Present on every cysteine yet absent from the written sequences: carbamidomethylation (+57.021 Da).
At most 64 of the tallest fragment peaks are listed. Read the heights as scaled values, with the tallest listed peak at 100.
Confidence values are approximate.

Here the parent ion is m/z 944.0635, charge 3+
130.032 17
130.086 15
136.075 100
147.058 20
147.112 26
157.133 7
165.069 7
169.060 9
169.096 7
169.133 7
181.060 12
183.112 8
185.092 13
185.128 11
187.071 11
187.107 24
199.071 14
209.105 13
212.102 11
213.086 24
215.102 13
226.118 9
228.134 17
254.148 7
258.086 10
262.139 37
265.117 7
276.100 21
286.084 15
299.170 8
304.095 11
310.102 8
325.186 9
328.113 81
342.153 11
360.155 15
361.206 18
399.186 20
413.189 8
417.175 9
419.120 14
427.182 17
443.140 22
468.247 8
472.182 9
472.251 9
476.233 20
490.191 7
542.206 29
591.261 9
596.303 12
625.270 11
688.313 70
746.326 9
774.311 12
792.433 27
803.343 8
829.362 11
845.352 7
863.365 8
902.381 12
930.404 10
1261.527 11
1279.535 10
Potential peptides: {"EGYTGFHAGPFNVM(+15.99)CEDVDPDDVDK": 0.90}
PTMs: oxidation on M14 | Formula: C121H172N30O45S2 | Calculated monoisotopic mass: 2829.1534 Da | Error: +5.4 ppm | Bonds covered: 9 of 24 | Residues the ladder does not order: E1-G2, Y3-A8, G9-V18
Ions assigned: {"y1-NH3+": 130.086, "immonium Y": 136.075, "y1+": 147.112, "b2-H2O+": 169.060, "b2+": 187.071, "internal AGP": 226.118, "y2+": 262.139, "internal DPD": 328.113, "internal GFH": 342.153, "y3+": 361.206, "internal GFHA": 413.189, "internal DVDP": 427.182, "internal DPDD": 443.140, "y4+": 476.233, "b5-H2O+": 490.191, "internal PDDVD": 542.206, "y5+": 591.261, "y6+": 688.313, "b7-H2O+": 774.311, "y7+": 803.343, "b8-H2O+": 845.352, "b8+": 863.365, "b9-H2O+": 902.381, "b12-NH3+": 1261.527}

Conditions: Digestion enzyme: trypsin. Peptides were fragmented with HCD.